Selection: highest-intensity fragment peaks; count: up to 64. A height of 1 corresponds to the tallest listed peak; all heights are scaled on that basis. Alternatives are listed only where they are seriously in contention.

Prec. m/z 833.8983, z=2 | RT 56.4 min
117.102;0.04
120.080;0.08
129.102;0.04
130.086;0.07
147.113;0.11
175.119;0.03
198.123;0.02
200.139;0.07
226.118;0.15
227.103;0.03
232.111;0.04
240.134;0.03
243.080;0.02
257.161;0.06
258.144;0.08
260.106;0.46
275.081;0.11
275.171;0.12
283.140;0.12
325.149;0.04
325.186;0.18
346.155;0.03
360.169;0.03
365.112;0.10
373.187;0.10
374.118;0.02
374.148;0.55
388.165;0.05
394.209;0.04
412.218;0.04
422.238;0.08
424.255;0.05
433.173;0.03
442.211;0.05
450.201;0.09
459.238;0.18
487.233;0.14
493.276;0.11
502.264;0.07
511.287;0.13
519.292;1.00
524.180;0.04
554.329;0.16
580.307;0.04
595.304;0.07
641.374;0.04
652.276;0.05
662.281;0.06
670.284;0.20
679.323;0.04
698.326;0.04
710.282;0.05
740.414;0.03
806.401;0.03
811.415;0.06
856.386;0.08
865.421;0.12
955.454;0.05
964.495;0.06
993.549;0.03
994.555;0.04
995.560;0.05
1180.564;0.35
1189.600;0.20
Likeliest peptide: VC[+57.0215]NIPQVSVC[+47.9847]PFQK 90%
Molecular formula: C71H115N19O23S2
Share of listed intensity explained: 71%
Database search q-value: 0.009
Residues the ladder does not order: V1-C2, P5-Q6, S8-V9
Assigned peaks: y4 (519.292), b3 (374.148), b2 (260.106), y10 (1180.564), y5 (670.284), internal NIP (325.186), a4 (459.238), internal PQ (226.118), b4 (487.233), internal PQVSV (511.287), y2 (275.171), internal C[+57.0215]N (275.081), y1 (147.113), internal PFQ (373.187), immonium F (120.080), y2-NH3 (258.144), y3 (422.238), y7 (856.386), y4-NH3 (502.264), y1-NH3 (130.086), internal PQVSVC[+47.9847] (662.281), b7 (811.415), y2-H2O (257.161), internal C[+57.0215]NI (388.165), y8 (955.454), internal PQVS (412.218), a2 (232.111), internal C[+47.9847]PFQ (524.180), y1-H2O (129.102), a3 (346.155), internal PQ-CO (198.123)

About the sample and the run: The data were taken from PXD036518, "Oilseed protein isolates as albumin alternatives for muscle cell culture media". Experimental condition: organism: Brassica napus; material: rapeseed protein isolate; extract: alkaline extraction, acid precipitation, soluble at pH 7.2, ultrafiltration 3 kDa. The peptides come from proteins digested with trypsin. Instrument and fragmentation method: Orbitrap Exploris 480, HCD.